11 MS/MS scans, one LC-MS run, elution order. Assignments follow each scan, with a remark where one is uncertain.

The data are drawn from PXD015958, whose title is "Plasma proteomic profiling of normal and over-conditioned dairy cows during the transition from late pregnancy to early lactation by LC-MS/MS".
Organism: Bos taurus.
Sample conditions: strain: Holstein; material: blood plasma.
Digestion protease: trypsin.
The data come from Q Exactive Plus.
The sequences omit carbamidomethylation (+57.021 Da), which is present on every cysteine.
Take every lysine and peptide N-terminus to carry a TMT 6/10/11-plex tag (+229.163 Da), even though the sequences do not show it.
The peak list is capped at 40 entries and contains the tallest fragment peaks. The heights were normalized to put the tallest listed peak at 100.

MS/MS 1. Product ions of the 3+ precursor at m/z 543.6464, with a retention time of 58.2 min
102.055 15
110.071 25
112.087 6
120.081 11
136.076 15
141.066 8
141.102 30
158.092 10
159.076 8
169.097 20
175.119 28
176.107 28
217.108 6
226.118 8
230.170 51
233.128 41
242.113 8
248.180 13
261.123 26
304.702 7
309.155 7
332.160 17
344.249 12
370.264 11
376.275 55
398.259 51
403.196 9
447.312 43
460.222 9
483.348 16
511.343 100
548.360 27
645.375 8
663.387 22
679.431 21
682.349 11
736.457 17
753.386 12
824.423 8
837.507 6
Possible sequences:
- PALPAGTEDTAK	99%
Modified residues: only the fixed ones
Cleavages seen: 9 of 11
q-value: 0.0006
Order not shown by the fragments: P1-A2, P4-A5
Labelled peaks: 102.055: imm. E; 141.066: int. GT-H2O; 141.102: int. PA-CO; 159.076: int. GT; 169.097: int. PA; 226.118: int. PAG; 230.170: whole tag; 370.264: a2+; 376.275: y1+; 398.259: b2+; 447.312: y2+; 483.348: a3+; 511.343: b3+; 548.360: y3+; 645.375: y4-H2O+; 663.387: y4+; 679.431: b5+; 736.457: b6+; 837.507: b7+

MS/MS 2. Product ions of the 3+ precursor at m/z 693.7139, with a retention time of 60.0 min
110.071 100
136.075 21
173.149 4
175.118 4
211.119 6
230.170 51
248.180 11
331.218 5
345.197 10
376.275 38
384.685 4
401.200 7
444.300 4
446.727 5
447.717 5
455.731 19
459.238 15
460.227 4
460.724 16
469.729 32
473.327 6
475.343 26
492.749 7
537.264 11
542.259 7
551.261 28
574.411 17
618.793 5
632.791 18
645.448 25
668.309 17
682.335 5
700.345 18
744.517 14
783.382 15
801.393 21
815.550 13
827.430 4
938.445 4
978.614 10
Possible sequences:
- DNP[Oxidation]QTHYYAVAVVK	75%
Labelled peaks: 110.071: imm. H; 136.075: imm. Y; 230.170: whole tag; 345.197: b1+; 376.275: y1+; 459.238: b2+; 460.724: b6-H2O++; 469.729: b6++; 475.343: y2+; 542.259: b7-H2O++; 551.261: b7++; 574.411: y3+; 632.791: b8++; 645.448: y4+; 668.309: b9++; 682.335: b4-H2O+; 700.345: b4+; 744.517: y5+; 783.382: b5-H2O+; 801.393: b5+; 815.550: y6+; 938.445: b6+; 978.614: y7+

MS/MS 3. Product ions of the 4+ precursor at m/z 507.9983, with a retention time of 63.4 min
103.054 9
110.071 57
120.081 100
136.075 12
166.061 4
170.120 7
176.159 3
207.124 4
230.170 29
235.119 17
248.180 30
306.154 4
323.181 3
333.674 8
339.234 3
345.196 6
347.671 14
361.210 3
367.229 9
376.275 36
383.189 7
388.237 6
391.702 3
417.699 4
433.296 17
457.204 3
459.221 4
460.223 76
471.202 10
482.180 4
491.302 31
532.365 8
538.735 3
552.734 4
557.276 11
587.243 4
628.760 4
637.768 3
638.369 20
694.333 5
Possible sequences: no reliable match

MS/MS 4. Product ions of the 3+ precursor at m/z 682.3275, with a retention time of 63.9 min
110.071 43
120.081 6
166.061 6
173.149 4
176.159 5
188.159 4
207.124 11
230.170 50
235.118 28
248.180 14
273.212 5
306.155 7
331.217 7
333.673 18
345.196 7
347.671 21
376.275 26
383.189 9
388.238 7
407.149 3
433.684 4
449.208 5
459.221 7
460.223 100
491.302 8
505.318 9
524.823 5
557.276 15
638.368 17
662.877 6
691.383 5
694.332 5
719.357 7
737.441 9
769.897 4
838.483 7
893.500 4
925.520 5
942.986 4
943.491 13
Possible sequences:
- DDQ[Deamidated]HACYSTVFDK	80%
- DDQHACYSTVFDK at M+1	5%
The 1 Da shift has two readings: isotope or deamidation.
Labelled peaks for the leading candidate: 110.071: imm. H; 120.081: imm. F; 230.170: whole tag; 345.196: b1+; 376.275: y1+; 460.223: b2+; 491.302: y2+; 638.368: y3+; 737.441: y4+; 838.483: y5+; 925.520: y6+

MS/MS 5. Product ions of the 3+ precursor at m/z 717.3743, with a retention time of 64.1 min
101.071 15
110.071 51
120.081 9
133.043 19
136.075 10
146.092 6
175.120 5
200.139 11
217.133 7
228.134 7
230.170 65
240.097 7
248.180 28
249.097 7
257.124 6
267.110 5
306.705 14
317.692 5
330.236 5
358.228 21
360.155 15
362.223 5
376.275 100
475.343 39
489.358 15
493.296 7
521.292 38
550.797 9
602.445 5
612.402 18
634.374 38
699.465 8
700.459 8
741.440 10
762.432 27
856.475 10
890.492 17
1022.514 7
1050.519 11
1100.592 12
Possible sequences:
- QYLQQCPFDEHVK	99%
Modified residues: only the fixed ones
Cleavages seen: 11 of 12
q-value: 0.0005
Specificity: one end was not made by the enzyme
Order not shown by the fragments: P7-F8
Labelled peaks: 101.071: imm. Q; 110.071: imm. H; 120.081: imm. F; 133.043: imm. C(cam); 136.075: imm. Y; 230.170: whole tag; 249.097: int. EH-H2O; 257.124: int. QQ; 267.110: int. EH; 306.705: y3++; 330.236: a1+; 358.228: b1+; 360.155: int. PFD; 362.223: y4-H2O++; 376.275: y1+; 475.343: y2+; 493.296: a2+; 521.292: b2+; 550.797: y7++; 612.402: y3+; 634.374: b3+; 741.440: y4+; 762.432: b4+; 856.475: y5+; 890.492: b5+; 1050.519: b6+; 1100.592: y7+

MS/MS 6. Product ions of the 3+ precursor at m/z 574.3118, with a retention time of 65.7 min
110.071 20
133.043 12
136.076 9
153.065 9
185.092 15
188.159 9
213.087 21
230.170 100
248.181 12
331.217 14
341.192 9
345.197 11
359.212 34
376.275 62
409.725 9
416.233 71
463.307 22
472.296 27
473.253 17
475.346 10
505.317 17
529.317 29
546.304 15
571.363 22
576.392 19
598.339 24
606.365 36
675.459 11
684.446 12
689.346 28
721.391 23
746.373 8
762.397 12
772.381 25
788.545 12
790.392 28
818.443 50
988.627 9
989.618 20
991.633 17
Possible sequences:
- ADICTLPDTEK	99%
Modified residues: only the fixed ones
Cleavages seen: 9 of 10
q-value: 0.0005
Specificity: one end was not made by the enzyme
Order not shown by the fragments: A1-D2
Labelled peaks: 133.043: imm. C(cam); 185.092: int. PD-CO; 213.087: int. PD; 230.170: whole tag; 376.275: y1+; 409.725: y5++; 416.233: b2+; 505.317: y2+; 529.317: b3+; 606.365: y3+; 689.346: b4+; 721.391: y4+; 762.397: a5+; 772.381: b5-H2O+; 790.392: b5+; 818.443: y5+

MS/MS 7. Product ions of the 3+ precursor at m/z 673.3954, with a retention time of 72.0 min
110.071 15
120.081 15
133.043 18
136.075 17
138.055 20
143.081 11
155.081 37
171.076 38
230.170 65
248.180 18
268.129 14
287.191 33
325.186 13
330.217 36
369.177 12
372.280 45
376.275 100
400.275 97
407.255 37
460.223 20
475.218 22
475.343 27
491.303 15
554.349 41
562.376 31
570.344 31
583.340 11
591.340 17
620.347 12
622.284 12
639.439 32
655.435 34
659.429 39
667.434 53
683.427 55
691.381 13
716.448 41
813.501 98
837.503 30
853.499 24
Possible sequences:
- GIPGLP[Oxidation]GPP[Oxidation]GTPGPSVK	35%
- GIP[Oxidation]GLPGPP[Oxidation]GTPGPSVK	20%
- GIP[Oxidation]GLP[Oxidation]GPPGTPGPSVK	10%
Too few site-determining ions to place the modification firmly.
Labelled peaks for the leading candidate: 143.081: int. P[Oxidation]G-CO; 155.081: int. PG; 171.076: int. P[Oxidation]G; 230.170: whole tag; 268.129: int. P[Oxidation]GP; 287.191: b1+; 330.217: y4++; 369.177: int. PP[Oxidation]GT; 372.280: a2+; 376.275: y1+; 400.275: b2+; 407.255: y6++; 475.343: y2+; 554.349: b4+; 562.376: y3+; 591.340: y10++; 639.439: a5+; 659.429: y4+; 667.434: b5+; 716.448: y5+; 813.501: y6+; 837.503: b7+

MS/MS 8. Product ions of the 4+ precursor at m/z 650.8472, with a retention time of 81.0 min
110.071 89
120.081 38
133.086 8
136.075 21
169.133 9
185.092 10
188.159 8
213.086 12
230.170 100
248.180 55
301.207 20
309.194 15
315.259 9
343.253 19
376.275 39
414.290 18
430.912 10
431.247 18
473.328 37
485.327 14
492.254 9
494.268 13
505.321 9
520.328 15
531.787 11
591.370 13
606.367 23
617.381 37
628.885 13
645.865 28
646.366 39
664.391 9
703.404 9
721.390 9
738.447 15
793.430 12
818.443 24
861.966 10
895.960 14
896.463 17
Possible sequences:
- ITYGETGGSSPVQEFTVPGSK at M+1	90%
Modified residues: only the fixed ones
Cleavages seen: 6 of 20
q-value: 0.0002
Order not shown by the fragments: T2-G4, T6-V17, G19-S20
Labelled peaks: 120.081: imm. F; 136.075: imm. Y; 230.170: whole tag; 309.194: y4++; 315.259: a1+; 343.253: b1+; 376.275: y1+; 520.328: y3+; 617.381: y4+; 664.391: b4+; 793.430: b5+

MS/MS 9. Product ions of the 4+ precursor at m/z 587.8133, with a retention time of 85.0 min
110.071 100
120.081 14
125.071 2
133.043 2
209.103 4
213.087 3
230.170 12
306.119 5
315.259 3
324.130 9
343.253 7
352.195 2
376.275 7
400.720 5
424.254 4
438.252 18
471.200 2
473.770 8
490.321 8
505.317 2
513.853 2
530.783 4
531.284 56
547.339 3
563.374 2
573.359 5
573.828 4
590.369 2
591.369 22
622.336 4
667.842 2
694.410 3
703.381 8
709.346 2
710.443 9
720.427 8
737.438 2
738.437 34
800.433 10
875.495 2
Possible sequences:
- LFTFHADICTLPD[Dehydrated]TEK	45%
- LFTFHADICTLPDT[Dehydrated]EK	40%
Too few site-determining ions to place the modification firmly.
Labelled peaks for the leading candidate: 110.071: imm. H; 120.081: imm. F; 133.043: imm. C(cam); 209.103: int. HA; 230.170: whole tag; 315.259: a1+; 324.130: int. HAD; 343.253: b1+; 352.195: y4++; 376.275: y1+; 400.720: y5++; 438.252: b5++; 471.200: int. FHAD; 473.770: b6++; 490.321: b2+; 505.317: y2+; 531.284: b7++; 563.374: a3+; 573.359: b3-H2O+; 591.369: b3+; 667.842: b9++; 703.381: y4+; 710.443: a4+; 720.427: b4-H2O+; 738.437: b4+; 800.433: y5+; 875.495: b5+

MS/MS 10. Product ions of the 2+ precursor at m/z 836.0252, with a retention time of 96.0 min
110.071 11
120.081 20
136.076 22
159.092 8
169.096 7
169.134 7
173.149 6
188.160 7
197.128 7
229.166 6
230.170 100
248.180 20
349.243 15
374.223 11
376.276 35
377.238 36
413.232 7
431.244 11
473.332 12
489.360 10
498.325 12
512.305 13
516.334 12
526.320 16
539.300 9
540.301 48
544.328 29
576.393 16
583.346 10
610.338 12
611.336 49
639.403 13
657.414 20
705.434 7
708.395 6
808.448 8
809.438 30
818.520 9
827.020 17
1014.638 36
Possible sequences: not identified

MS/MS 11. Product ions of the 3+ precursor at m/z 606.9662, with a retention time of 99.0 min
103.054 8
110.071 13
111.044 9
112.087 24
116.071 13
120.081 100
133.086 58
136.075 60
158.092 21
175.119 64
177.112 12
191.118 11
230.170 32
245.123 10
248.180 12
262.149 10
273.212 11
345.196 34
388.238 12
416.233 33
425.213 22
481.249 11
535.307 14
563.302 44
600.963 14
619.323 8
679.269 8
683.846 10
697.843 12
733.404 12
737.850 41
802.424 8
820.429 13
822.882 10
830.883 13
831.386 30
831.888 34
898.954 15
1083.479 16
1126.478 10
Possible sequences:
- DAFLGSFLYEYSR with a sodium ion in place of a proton (+21.982 Da); the site is not settled	90%
Labelled peaks: 112.087: imm. R-NH3; 120.081: imm. F; 136.075: imm. Y; 158.092: y1-NH3+; 175.119: y1+; 230.170: whole tag; 245.123: y2-NH3+; 262.149: y2+; 345.196: b1+; 388.238: a2+; 416.233: b2+; 425.213: y3+; 535.307: a3+; 563.302: b3+; 600.963: p-H2O+++; 733.404: b5+; 737.850: y12++; 802.424: b6-H2O+; 820.429: b6+; 1126.478: y9-NH3+